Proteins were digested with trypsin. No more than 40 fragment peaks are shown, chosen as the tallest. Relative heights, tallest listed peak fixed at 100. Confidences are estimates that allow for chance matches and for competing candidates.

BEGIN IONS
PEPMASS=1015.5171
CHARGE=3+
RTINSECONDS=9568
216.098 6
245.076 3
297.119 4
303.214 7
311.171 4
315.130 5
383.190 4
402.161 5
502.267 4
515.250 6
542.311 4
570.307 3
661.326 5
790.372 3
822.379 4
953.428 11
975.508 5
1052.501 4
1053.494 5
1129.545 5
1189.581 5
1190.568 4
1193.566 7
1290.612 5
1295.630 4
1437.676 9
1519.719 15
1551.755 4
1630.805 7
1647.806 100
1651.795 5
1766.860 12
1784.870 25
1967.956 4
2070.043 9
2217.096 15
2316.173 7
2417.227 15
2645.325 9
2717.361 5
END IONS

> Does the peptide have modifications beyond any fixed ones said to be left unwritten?
Nope.

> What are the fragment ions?
303.21 y2, 661.33 y5, 790.37 y6, 953.43 y7, 1052.50 y8, 1189.58 y9, 1290.61 y10, 1437.68 y11, 1647.81 y13, 1784.87 y14, 2070.04 y17, 2217.10 y18, 2316.17 y19, 2417.23 y20, 2645.33 y22, 515.25 b5, 975.51 b9, 1630.81 y13-NH3, 1766.86 y14-H2O, 311.17 b3-H2O, 383.19 b4-NH3, 216.10 internal SQ, 315.13 internal QAD, 402.16 internal SQAD

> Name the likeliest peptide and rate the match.
LSQADITVFTALHPLFTHVYEENDRK
Probability: 99%
Other candidates: nothing close